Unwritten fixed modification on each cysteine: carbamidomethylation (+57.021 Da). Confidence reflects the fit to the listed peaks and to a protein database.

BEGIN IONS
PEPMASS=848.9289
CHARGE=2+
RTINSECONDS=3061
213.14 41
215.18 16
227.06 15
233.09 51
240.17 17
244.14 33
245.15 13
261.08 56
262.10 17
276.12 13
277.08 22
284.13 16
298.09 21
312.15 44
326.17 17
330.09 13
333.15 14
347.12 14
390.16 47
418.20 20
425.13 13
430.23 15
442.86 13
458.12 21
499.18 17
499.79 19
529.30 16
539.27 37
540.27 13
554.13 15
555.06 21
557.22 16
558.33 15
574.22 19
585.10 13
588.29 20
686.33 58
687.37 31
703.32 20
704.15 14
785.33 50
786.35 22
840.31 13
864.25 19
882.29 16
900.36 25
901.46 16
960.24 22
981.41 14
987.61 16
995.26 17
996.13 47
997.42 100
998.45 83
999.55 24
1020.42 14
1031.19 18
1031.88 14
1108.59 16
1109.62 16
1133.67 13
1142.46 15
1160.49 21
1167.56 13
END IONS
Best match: M[Oxidation]LEFETNIDGLASIK 99%
PTMs: oxidation on M1 | Elemental formula: C74H121N17O26S | Explained intensity: 23% | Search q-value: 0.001 | Source protein: Cell division protein FtsZ (ftsZ, P17865) | Position in protein: 1-15 | Taxon: Bacillus subtilis | Stretches of unproven order: M1-L2, E5-I8, G10-L11, S13-K15
Fragment ions: a2 (233.09), b2 (261.08), y3 (347.12), b3 (390.16), y4 (418.20), y6 (588.29), y7-NH3 (686.33), y7-NH3 M+1 (687.37), y7 (703.32), b7-NH3 (864.25), y11 (1160.49)

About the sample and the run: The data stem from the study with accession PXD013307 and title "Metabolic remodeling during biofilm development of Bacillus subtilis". This sample is of Bacillus subtilis subsp. subtilis NCIB 3610 = ATCC 6051 = DSM 10 origin. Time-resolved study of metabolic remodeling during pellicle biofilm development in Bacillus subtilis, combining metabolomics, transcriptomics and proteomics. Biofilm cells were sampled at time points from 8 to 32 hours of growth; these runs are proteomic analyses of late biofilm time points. Recorded for this sample: strain: NCIB 3610; material: pellicle biofilm cells; time: 28 h. The proteins underwent trypsin digestion. MS2 fragmentation method: HCD. Fragment tolerance: 0.5 m/z.